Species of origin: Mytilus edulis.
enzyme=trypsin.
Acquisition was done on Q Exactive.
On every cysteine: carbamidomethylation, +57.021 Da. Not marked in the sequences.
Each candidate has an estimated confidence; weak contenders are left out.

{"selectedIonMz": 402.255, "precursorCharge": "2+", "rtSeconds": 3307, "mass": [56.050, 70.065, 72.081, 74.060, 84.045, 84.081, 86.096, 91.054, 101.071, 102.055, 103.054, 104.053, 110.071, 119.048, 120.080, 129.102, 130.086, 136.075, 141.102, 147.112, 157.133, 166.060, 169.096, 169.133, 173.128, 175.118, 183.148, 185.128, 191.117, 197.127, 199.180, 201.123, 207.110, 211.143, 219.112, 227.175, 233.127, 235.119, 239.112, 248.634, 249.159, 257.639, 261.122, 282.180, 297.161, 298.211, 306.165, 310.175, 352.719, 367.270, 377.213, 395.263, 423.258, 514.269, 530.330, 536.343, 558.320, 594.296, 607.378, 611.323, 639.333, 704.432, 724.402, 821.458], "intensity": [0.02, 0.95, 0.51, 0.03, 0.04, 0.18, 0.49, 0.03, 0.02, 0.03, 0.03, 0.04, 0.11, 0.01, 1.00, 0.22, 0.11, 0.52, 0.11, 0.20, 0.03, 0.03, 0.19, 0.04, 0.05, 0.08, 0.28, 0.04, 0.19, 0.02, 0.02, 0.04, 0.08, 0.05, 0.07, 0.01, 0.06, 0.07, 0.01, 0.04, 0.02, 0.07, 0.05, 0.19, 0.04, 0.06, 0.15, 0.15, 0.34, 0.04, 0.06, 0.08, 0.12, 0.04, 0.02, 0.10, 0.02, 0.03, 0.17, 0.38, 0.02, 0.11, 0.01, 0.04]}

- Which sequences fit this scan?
  VPAILYK, 99%

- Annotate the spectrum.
  immonium P 70.065; immonium V 72.081; immonium K-NH3 84.081; immonium L/I 86.096; y1-H2O 129.102; y1-NH3 130.086; immonium Y 136.075; PA-CO internal 141.102; y1 147.112; AI-CO internal 157.133; PA internal 169.096; a2 169.133; AI internal 185.128; b2 197.127; IL-CO internal 199.180; IL internal 227.175; PAI internal 282.180; AIL internal 298.211; y2 310.175; y6++ 352.719; PAIL internal 395.263; y3 423.258; y4 536.343; y5 607.378; y6 704.432
Probable co-eluting peptide: FAYPIPHTTR/3 at m/z 401.55, with y1 175.118; b2 219.112; y3 377.213; y4 514.269; y5 611.323; y6 724.402; y7 821.458